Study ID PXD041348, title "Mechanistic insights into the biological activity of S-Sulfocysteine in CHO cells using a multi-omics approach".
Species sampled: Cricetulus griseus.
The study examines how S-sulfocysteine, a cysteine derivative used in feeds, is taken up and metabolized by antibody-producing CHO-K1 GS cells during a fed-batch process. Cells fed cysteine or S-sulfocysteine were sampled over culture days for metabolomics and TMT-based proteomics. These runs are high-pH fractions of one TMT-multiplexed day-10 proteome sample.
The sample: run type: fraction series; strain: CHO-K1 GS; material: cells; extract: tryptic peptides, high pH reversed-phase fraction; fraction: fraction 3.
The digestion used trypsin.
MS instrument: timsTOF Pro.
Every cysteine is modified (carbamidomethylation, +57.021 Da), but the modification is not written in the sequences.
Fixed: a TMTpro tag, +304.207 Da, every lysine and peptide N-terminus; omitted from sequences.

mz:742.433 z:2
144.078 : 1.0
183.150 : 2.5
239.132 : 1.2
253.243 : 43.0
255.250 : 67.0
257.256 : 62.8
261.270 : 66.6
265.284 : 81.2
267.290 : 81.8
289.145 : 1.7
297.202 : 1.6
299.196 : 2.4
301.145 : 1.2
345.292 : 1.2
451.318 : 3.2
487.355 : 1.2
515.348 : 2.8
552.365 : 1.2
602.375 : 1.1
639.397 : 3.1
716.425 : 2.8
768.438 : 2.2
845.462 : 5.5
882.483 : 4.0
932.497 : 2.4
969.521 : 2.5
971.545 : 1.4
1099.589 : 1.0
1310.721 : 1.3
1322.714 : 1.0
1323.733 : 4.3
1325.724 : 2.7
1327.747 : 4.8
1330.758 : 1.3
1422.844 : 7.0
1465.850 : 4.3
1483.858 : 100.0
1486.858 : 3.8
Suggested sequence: PISNESTK [probable]
Mods: only the fixed ones
Theoretical neutral mass: 1482.8539 Da
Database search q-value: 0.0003
Neutral mass: 1482.851 Da
Residues the ladder does not order: P1-I2
What each peak is: 451.32 = y(1)+, 487.36 = a(2)+, 515.35 = b(2)+, 552.37 = y(2)+, 602.38 = b(3)+, 639.40 = y(3)+, 716.43 = b(4)+, 768.44 = y(4)+, 845.46 = b(5)+, 882.48 = y(5)+, 932.50 = b(6)+, 969.52 = y(6)+, 1483.86 = p+